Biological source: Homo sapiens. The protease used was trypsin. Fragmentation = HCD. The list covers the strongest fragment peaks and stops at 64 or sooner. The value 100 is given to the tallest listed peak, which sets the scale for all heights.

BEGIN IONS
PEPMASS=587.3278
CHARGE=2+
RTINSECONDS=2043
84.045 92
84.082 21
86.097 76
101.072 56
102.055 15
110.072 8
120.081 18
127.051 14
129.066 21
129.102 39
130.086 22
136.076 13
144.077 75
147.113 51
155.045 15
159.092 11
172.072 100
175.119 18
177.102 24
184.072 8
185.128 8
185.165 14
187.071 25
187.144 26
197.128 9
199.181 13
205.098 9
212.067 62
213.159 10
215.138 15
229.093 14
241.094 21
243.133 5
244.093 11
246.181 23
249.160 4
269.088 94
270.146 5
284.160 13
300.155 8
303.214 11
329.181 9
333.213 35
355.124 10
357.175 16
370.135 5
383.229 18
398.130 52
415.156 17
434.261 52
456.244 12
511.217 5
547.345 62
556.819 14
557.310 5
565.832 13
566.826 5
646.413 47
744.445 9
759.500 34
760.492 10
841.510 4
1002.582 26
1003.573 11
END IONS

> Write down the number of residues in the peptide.
11 amino acid residues.

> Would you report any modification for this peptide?
Yes; carbamylation on the N-terminus.

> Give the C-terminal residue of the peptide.
Lysine [K].

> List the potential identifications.
[+43.0058]-QGGELVITSVK (99%)

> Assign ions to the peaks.
| m/z | ion |
|---|---|
| 147.113 | y1 +K |
| 246.181 | y2 +V |
| 333.213 | y3 +S |
| 434.261 | y4 +T |
| 547.345 | y5 +I |
| 646.413 | y6 +V |
| 759.500 | y7 +L |
| 1002.582 | y10 +GGE |
| 172.072 | b1 +[+43.0058]-Q |
| 229.093 | b2 +G |
| 415.156 | b4 +GE |
| 129.102 | y1-18 |
| 130.086 | y1-17 |
| 212.067 | b2-17 |
| 269.088 | b3-17 |
| 398.130 | b4-17 |
| 511.217 | b5-17 |
| 144.077 | a1 |
| 185.165 | int. LV-28 |
| 187.071 | int. GE |
| 187.144 | int. IT-28 |
| 197.128 | int. IT-18 |
| 213.159 | int. LV |
| 215.138 | int. IT |
| 243.133 | int. EL |
| 244.093 | int. GGE |
| 300.155 | int. GEL |
| 357.175 | int. GGEL |
| 84.045 | immonium E-18 |
| 84.082 | immonium K-17 |
| 86.097 | immonium L/I |
| 101.072 | immonium Q |
| 102.055 | immonium E |

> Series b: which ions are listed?
b1, b2 and b4.

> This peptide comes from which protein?
Secreted frizzled-related protein 2 (SFRP2, Q96HF1), residues 264 to 274.